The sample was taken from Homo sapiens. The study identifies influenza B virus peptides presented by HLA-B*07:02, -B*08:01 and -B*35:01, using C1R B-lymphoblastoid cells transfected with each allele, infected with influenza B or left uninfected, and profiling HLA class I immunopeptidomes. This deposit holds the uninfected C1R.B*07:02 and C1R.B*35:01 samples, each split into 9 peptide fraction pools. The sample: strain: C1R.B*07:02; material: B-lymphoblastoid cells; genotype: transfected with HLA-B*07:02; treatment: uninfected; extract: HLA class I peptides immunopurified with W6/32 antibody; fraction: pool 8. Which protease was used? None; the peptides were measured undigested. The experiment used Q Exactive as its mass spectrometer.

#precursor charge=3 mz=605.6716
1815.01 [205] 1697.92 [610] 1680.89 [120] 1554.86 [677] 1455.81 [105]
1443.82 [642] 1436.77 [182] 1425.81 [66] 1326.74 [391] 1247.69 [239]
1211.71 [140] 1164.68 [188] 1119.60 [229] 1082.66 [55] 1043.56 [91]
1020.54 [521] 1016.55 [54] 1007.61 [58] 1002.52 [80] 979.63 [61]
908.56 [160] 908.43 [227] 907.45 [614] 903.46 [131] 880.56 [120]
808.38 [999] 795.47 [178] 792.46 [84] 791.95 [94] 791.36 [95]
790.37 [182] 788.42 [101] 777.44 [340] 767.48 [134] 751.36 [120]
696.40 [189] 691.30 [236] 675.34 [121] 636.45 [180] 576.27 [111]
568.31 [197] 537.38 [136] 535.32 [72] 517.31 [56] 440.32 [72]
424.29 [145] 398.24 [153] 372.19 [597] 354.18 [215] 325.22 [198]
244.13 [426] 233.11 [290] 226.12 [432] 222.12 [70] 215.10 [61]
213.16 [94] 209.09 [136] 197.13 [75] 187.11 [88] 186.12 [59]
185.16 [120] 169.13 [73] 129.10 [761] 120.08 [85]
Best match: DKQPVKVLVGKNFEDV (prob. 0.99)
Mods: none
Calculated monoisotopic mass: 1813.9938 Da
Error: -0.5 ppm
Taxon: Homo sapiens
Observed mass: 1813.993 Da
Labelled peaks: {"immonium F": 120.08, "int PV-CO": 169.13, "int VL-CO": 185.16, "int GK": 186.12, "int PV": 197.13, "int VL": 213.16, "y2-H2O": 215.10, "b2-H2O": 226.12, "y2": 233.11, "b2": 244.13, "int PVK": 325.22, "b3-H2O": 354.18, "b3": 372.19, "b7++": 398.24, "int PVKV": 424.29, "int VKVL": 440.32, "int PVKVL": 537.38, "b5": 568.31, "b6": 696.40, "y6": 751.36, "a7": 767.48, "y14-H2O++": 777.44, "y7-H2O": 790.37, "y7-NH3": 791.36, "b14++": 791.95, "b7": 795.47, "y7": 808.38, "a8": 880.56, "y8": 907.45, "b8": 908.56, "y9-H2O": 1002.52, "y9": 1020.54, "y10": 1119.60, "y11": 1247.69, "y13-H2O": 1425.81, "y13": 1443.82, "y14-NH3": 1554.86, "b15-NH3": 1680.89, "b15": 1697.92, "precursor": 1815.01}